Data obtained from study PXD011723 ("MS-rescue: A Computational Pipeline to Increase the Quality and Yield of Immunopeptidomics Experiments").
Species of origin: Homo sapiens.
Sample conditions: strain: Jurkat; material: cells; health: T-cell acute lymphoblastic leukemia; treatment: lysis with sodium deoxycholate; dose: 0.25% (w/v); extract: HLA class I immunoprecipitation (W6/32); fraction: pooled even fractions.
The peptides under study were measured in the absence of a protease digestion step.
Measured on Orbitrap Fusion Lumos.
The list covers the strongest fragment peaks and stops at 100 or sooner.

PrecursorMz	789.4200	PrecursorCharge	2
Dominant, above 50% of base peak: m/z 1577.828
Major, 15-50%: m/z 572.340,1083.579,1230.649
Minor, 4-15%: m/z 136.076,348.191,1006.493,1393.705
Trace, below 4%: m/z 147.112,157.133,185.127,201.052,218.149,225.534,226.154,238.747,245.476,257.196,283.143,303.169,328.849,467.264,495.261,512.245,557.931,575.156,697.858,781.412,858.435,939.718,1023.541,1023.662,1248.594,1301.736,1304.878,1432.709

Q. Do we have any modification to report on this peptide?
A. No, none to report.

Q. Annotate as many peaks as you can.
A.
mz,ion
147.11,y1 +K
218.15,y2 +A
572.34,y6
858.44,y9 +NGD
1083.58,y11 +PK
1230.65,y12 +F
1393.71,y13 +Y
185.13,b2 +AL
348.19,b3 +Y
495.26,b4 +F
1006.49,b9
157.13,a2
467.26,a4
1577.83,p
226.15,internal PK
512.25,internal PKNGD
136.08,Y immonium

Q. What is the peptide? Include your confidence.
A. ALYFPKNGDPSGLAK
Match probability: 99%

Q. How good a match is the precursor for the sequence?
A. Compared with the calculated m/z (789.4197), the error amounts to +0.3 ppm.

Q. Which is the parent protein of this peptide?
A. Phosphatidate phosphatase LPIN1 (LPIN1, Q14693), residues 411 to 425.

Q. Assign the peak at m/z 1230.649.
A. At m/z 1230.649 the ion is y12, which denotes the last 12 residues (FPKNGDPSGLAK), charge 1+.